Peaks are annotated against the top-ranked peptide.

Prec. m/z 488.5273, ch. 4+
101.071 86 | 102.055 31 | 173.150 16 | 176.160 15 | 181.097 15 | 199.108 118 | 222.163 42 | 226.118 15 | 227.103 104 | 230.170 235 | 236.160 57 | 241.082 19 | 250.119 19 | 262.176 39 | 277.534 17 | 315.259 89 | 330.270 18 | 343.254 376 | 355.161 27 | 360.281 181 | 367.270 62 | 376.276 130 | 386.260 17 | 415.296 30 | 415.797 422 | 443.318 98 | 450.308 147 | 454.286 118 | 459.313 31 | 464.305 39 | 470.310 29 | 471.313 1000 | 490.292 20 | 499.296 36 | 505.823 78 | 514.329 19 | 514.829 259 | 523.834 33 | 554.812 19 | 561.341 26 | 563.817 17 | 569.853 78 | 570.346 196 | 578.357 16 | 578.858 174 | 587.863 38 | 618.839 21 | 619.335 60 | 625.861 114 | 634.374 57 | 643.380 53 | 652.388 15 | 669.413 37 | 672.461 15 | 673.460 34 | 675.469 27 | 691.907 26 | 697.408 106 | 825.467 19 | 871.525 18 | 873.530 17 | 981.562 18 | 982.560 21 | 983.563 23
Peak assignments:
y(1) +K(+229.16): 376.276
y(2)^2 +K(+229.16): 367.270
y(3)^2 +P: 415.797
y(3)^3: 277.534
y(4)^2 +S(+79.97): 499.296
y(5)^2 +E: 563.817
b(1) +(+229.16)-L: 343.254
b(2) +Q: 471.313
b(4) +PE: 697.408
b(5) +Q: 825.467
y(4)-H3PO4^2: 450.308
y(4)-H2O^2: 490.292
y(5)-H3PO4^2: 514.829
y(5)-H2O^2: 554.812
y(6)-H3PO4^2: 578.858
y(6)-H2O^2: 618.839
y(6)-NH3^2: 619.335
y(7)-H3PO4^2: 643.380
y(8)-H3PO4^2: 691.907
b(2)-NH3: 454.286
a(1): 315.259
a(2): 443.318
a(4): 669.413
internal PE-CO: 199.108
internal QP: 226.118
internal PE: 227.103
internal QPE: 355.161
Imm-Q: 101.071
Imm-E: 102.055
tag ion: 230.170
Peptide: (+229.16)-LQPEQES(+79.97)PK(+229.16)K(+229.16), probability 99%
Formula: C75[13C]12H147N17[15N]3O27P
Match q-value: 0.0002
Protein match: Apoptotic chromatin condensation inducer in the nucleus (Acin1, E9PST5)
Protein positions: 724-733
Organism: Rattus norvegicus
Stretches of unproven order: P3-E4

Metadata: Material from Rattus norvegicus was analysed. RIPA lysis, TCEP reduction, iodoacetamide alkylation, methanol/chloroform precipitation, trypsin/LysC digestion, TMT10plex labelling and pooling, TiO2 phosphopeptide enrichment; nano RP-LC MS/MS on an LTQ Orbitrap Elite with C18 PepMap columns. Sample details: strain: INS-1E; material: cell lysate; medium: Krebs-Ringer bicarbonate HEPES buffer; extract: TiO2 phosphopeptide-enriched; multiplexed conditions: high glucose 16.7 mM and low glucose 2.5 mM at 5, 30 and 60 min. Proteins were subjected to digestion with trypsin. Acquisition instrument: LTQ Orbitrap Elite.